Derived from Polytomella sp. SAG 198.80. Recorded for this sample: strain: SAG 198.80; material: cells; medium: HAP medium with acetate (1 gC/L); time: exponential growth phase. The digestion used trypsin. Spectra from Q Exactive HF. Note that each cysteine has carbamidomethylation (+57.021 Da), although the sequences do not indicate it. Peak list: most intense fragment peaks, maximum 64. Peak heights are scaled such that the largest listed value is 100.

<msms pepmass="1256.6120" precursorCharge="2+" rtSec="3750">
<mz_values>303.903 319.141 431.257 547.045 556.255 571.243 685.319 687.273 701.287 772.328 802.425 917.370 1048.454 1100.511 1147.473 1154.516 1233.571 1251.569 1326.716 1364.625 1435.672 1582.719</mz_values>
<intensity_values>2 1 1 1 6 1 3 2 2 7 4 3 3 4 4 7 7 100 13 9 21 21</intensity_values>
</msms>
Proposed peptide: NFGIGGDGVIFALPPIGDTDYSMR
ID confidence: fairly high, 90%
Mods: none | Molecular formula: C113H170N28O35S | Share of listed intensity explained: 55% | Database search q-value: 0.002 | Neutral mass: 2511.209 Da
Marked peaks: {"b(3)": 319.141, "y(4)": 556.255, "b(8)-NH3": 701.287, "y(6)": 772.328, "y(10)": 1154.516, "y(11)": 1251.569}